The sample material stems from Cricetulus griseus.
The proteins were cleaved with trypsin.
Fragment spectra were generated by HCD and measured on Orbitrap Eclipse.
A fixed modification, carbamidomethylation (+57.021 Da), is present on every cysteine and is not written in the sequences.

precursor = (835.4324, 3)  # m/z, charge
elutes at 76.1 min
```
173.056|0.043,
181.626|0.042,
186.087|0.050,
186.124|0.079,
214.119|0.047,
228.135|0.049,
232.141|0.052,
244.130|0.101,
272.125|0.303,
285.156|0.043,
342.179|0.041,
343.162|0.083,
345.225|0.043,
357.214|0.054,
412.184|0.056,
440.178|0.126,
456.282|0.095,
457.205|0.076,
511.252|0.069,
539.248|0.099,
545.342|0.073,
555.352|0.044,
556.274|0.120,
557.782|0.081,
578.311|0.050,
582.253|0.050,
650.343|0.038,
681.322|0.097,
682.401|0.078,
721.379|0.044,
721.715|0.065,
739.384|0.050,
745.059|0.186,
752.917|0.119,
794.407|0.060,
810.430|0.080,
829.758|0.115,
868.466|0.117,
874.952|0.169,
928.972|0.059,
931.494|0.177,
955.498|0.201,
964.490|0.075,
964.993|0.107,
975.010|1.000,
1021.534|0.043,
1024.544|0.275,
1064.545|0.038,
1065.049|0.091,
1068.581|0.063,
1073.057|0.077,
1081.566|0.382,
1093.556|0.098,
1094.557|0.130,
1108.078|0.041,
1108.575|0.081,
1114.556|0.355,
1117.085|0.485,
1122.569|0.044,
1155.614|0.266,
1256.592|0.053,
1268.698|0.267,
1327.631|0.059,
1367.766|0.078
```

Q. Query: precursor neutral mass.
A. By the relation M = (m/z − 1.00728) × 3, M is 2503.275 Da.

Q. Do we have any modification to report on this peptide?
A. No modification to report.

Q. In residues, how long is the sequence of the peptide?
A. It has 24 residues.

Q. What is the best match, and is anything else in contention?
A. DGVANVSIEDHVISLSGEHSIIGR
Est. probability: 99%

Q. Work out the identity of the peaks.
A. 975.010: y(18)^2+, 1117.085: y(21)^2+, 1081.566: y(20)^2+, 272.125: b(3), 1024.544: y(19)^2+, 1268.698: y(12), 1155.614: y(11), 955.498: y(9), 745.059: y(21)^3+, 931.494: y(17)^2+, 874.952: y(16)^2+, 440.178: b(5)-NH3, 556.274: b(6), 752.917: y(14)^2+, 868.466: y(8), 829.758: precursor-NH3^3+, 244.130: a(3), 539.248: b(6)-NH3, 343.162: b(4), 1108.575: y(21)-NH3^2+, 810.430: y(15)^2+, 186.124: internal NV-CO, 1367.766: y(13), 682.401: y(6), 1073.057: y(20)-NH3^2+, 457.205: b(5), 545.342: y(5), 1068.581: y(10), 232.141: y(2), 578.311: y(11)^2+, 186.087: internal AN, 228.135: internal GVA, 214.119: internal NV, 173.056: b(2), 345.225: y(3), 285.156: internal VAN, 1108.078: y(21)-H2O^2+, 342.179: internal GVAN